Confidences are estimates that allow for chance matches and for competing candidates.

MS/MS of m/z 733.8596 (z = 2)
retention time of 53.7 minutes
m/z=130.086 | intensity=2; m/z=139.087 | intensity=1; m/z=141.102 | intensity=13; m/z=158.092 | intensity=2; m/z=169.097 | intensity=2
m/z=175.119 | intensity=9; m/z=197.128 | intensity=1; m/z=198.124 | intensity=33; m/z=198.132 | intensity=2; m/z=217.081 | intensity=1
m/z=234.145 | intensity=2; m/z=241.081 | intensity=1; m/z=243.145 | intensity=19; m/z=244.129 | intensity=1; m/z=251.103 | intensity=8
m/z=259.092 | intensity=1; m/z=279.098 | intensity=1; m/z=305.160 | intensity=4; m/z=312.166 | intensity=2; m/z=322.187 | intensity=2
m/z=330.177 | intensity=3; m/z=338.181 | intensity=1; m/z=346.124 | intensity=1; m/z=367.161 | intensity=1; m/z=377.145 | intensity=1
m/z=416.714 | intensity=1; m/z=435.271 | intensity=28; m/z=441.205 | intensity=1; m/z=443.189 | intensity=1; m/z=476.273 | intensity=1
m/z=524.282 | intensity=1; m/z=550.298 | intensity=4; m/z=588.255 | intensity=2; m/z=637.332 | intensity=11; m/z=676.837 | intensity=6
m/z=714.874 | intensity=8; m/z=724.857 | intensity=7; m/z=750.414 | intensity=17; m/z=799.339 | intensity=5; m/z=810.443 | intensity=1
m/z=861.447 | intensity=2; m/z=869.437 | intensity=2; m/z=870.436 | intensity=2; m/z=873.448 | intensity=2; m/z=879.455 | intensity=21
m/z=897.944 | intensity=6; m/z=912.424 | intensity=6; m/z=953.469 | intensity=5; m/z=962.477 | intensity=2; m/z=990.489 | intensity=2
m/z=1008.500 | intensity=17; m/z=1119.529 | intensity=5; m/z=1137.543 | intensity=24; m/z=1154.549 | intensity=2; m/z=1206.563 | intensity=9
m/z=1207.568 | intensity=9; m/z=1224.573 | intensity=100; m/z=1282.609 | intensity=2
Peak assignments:
* 175.119 = y(1) +R
* 322.187 = y(2) +F
* 435.271 = y(3) +L
* 550.298 = y(4) +D
* 637.332 = y(5) +S
* 750.414 = y(6) +L
* 879.455 = y(7) +E
* 1008.500 = y(8) +E
* 1137.543 = y(9) +E
* 1224.573 = y(10) +S
* 676.837 = y(11)²⁺ +K
* 243.145 = b(2) +(cam)-GK
* 330.177 = b(3) +S
* 158.092 = y(1)-NH3
* 305.160 = y(2)-NH3
* 861.447 = y(7)-H2O
* 990.489 = y(8)-H2O
* 1119.529 = y(9)-H2O
* 1206.563 = y(10)-H2O
* 312.166 = b(3)-H2O
* 441.205 = b(4)-H2O
* 724.857 = p-H2O²⁺
* 217.081 = int SE
* 241.081 = int EE-H2O
* 259.092 = int EE
* 346.124 = int SEE
* 1207.568 = y(10)-H2O isotope
Shortlist:
1. (cam)-GKSEEELSDLFR, 0.90
Mods: carbamidomethylation on the N-terminus
Calculated monoisotopic mass: 1465.7049 Da
Error: -0.2 ppm
Intensity explained: 73%
Cleavages seen: 11 of 11
Order not shown by the fragments: none

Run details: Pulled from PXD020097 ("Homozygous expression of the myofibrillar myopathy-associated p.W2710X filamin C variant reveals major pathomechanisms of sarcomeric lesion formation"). The sample was sourced from Mus musculus. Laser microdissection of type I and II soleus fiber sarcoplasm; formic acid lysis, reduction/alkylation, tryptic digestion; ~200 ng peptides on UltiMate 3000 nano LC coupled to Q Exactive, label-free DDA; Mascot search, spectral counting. Protease: trypsin. For these measurements the instrument was Q Exactive.